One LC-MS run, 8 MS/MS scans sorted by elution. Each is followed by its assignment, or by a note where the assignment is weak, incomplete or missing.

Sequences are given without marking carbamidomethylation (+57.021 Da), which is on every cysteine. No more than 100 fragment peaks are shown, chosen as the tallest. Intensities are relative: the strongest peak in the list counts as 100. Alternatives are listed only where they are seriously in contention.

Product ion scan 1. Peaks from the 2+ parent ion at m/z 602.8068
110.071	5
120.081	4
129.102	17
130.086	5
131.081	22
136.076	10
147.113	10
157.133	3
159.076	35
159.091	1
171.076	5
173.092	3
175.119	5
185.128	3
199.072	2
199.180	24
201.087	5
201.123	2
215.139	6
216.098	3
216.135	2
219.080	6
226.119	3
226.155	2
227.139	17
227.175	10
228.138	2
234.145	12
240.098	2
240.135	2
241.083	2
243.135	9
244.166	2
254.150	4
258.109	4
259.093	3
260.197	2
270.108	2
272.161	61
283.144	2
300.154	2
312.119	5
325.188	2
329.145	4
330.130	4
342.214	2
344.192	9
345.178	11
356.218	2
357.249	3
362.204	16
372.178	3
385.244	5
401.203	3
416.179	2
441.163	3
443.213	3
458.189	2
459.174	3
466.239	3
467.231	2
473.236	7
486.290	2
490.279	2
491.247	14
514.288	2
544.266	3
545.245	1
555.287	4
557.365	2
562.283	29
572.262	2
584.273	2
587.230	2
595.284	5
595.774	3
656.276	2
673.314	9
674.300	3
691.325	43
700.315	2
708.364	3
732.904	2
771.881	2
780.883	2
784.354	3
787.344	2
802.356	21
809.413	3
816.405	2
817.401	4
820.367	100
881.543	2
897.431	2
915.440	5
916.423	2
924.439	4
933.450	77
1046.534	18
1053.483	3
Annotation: none made
Interpretation: unassigned

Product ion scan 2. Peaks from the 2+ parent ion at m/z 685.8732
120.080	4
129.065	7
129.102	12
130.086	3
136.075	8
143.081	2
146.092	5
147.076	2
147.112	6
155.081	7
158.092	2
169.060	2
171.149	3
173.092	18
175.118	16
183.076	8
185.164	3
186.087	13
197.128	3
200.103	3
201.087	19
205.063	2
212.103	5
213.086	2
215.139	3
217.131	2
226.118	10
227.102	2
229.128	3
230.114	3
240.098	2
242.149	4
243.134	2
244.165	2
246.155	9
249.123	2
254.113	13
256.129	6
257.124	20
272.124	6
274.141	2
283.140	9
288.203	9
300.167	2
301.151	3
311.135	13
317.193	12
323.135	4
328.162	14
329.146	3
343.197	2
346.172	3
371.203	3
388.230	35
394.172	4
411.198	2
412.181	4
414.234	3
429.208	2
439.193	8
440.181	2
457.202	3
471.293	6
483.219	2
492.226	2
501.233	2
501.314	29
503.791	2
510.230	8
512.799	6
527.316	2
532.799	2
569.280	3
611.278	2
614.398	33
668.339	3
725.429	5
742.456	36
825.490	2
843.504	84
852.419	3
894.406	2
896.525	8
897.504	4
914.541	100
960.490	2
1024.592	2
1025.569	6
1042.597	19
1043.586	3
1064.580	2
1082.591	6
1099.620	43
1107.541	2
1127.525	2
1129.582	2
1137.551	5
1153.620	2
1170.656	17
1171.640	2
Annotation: none made
Interpretation: no peptide assigned

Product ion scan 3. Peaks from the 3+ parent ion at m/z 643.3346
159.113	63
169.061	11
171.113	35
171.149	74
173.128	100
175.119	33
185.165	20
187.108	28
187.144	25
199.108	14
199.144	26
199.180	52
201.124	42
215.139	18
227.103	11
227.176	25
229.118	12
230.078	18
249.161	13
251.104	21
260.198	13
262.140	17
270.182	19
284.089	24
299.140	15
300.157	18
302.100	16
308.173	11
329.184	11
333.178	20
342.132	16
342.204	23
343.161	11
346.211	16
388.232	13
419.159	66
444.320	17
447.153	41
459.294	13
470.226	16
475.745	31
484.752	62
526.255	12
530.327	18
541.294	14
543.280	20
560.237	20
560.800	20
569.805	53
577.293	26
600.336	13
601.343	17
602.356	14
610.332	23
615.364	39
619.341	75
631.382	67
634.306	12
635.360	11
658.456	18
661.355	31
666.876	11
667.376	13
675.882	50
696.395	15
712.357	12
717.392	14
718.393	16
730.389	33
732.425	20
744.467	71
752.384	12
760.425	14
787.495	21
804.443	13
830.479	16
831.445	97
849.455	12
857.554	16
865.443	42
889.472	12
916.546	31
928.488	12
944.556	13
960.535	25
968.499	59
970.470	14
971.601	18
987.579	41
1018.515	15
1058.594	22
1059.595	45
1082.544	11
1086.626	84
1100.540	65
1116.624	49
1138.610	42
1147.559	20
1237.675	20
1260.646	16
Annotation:
  169.06 b2-H2O
  175.12 y1
  270.18 int IVG
  284.09 b3-H2O
  302.10 b3
  308.17 int GLH
  343.16 int DQV
  388.23 y3
  447.15 b4-H2O
  475.75 y8-H2O++
  484.75 y8++
  541.29 y9++
  560.24 b5-H2O
  560.80 y10-H2O++
  569.81 y10++
  610.33 y11-H2O++
  615.36 y5
  619.34 y11++
  666.88 y12-H2O++
  667.38 y12-H2O++ 13C
  675.88 y12++
  712.36 b13-H2O++
  730.39 y6
  732.43 y13++
  831.45 y7
  968.50 y8
  1138.61 y10
  1237.68 y11
Interpretation: Q(deam)GDYLIVGLHTDQVVNR, 90%

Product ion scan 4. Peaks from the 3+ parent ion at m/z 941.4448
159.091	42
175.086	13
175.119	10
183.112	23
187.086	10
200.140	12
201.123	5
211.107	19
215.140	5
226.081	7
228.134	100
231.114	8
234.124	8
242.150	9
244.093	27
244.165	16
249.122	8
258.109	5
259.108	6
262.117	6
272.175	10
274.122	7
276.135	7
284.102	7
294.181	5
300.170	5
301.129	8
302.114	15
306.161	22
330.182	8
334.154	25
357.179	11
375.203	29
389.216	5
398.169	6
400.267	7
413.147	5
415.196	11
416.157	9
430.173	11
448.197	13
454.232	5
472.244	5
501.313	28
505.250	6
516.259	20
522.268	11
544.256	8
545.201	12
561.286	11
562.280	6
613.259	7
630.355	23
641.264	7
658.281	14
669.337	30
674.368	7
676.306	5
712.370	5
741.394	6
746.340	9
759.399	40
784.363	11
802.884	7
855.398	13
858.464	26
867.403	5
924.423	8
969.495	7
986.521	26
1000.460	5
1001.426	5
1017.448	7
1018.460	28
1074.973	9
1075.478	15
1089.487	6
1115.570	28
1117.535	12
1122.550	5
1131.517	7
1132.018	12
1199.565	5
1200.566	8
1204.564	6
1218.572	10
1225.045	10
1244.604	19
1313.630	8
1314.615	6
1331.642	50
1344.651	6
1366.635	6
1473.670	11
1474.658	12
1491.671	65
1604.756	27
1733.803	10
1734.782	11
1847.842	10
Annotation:
  159.09 imm. W
  200.14 a2
  211.11 b2-NH3
  228.13 b2
  375.20 b3
  415.20 y7-NH3++
  448.20 int NFW
  544.26 b4-NH3
  561.29 b4
  674.37 b5
  867.40 y15++
  924.42 y16++
  1017.45 y17++
  1074.97 y18++
  1075.48 y18++ 13C
  1089.49 b8
  1131.52 y19++
  1132.02 y19++ 13C
  1313.63 y11-H2O
  1314.62 y11-NH3
  1331.64 y11
  1473.67 b12-H2O
  1474.66 b12-NH3
  1491.67 b12
  1733.80 y15
  1847.84 y16
Interpretation: LNFWLDWNDLSSEEQVEETRPKS, 80%

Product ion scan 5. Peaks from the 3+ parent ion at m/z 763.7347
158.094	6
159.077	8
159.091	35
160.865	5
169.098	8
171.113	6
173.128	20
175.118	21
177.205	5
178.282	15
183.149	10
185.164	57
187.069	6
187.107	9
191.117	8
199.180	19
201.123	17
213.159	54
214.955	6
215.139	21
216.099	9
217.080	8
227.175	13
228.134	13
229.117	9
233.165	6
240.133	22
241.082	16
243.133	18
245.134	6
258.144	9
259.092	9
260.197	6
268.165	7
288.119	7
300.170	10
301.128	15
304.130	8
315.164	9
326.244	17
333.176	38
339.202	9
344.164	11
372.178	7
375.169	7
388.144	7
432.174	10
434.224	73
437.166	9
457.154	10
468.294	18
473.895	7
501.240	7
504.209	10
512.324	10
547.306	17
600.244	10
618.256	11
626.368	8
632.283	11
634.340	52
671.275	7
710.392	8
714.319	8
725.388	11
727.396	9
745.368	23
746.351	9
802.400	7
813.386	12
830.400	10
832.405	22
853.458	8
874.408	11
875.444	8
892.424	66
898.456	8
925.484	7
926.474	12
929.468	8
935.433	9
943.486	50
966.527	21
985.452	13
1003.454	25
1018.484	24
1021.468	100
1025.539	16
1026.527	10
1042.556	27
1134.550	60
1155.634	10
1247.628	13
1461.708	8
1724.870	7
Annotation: none made
Interpretation: unidentified

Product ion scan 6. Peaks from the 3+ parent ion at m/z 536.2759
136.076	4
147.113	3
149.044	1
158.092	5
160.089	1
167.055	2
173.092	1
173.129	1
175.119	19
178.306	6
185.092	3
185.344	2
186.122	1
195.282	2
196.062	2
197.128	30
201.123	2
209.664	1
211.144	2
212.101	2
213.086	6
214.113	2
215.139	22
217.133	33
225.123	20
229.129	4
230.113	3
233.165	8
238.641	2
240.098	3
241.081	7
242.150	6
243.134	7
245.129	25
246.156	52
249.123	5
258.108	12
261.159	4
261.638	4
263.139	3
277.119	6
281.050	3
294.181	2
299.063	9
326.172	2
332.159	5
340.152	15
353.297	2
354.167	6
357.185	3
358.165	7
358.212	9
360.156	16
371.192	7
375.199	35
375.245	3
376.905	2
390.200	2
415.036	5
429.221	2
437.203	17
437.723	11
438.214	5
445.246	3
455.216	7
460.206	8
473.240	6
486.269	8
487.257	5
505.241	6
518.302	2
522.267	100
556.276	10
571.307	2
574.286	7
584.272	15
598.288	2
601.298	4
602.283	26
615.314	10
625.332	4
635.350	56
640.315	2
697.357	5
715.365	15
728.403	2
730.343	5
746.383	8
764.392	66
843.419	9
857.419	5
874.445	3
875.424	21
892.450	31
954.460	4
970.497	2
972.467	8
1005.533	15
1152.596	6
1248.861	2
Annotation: none made
Interpretation: no reliable match

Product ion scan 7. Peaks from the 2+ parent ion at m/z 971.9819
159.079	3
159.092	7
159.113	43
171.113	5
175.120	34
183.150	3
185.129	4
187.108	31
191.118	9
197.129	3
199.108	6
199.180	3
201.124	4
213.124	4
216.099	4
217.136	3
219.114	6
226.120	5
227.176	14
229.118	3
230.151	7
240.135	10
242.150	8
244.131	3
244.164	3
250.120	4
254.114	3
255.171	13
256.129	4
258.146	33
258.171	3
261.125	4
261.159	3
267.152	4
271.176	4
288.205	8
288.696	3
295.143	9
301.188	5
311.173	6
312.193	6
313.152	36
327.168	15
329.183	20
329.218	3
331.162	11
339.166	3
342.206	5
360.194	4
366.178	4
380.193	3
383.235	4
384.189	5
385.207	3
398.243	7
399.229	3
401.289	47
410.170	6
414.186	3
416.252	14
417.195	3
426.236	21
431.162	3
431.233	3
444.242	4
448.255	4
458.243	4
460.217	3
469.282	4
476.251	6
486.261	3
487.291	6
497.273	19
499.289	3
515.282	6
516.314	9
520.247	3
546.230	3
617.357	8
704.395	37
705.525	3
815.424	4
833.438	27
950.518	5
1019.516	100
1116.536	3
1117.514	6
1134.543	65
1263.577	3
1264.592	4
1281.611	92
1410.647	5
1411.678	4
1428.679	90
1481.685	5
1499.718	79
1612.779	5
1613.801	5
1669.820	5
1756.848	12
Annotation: none made
Interpretation: no reliable match

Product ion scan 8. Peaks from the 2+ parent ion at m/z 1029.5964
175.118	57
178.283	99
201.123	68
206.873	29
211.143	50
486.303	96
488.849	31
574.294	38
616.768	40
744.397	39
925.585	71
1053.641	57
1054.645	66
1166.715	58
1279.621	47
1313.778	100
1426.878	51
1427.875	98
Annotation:
  175.12 y1
  486.30 y4
  744.40 b7
  925.59 y9
  1053.64 y10
  1054.65 y10 13C
  1166.72 y11
  1313.78 y12
  1426.88 y13
  1427.88 y13 13C
Interpretation: MSEGLLLFIQGLGLVPTLR via the M+1 peak, 90%

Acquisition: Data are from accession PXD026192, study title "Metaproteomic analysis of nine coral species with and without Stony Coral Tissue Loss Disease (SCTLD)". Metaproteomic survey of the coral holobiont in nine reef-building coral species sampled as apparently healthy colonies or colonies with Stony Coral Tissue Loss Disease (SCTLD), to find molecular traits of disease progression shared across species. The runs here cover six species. Conditions of this sample: organism: Dichocoenia stokesii; material: coral nubbin (tissue with skeleton). Digestion of the proteins employed trypsin. The data come from Orbitrap Fusion Lumos.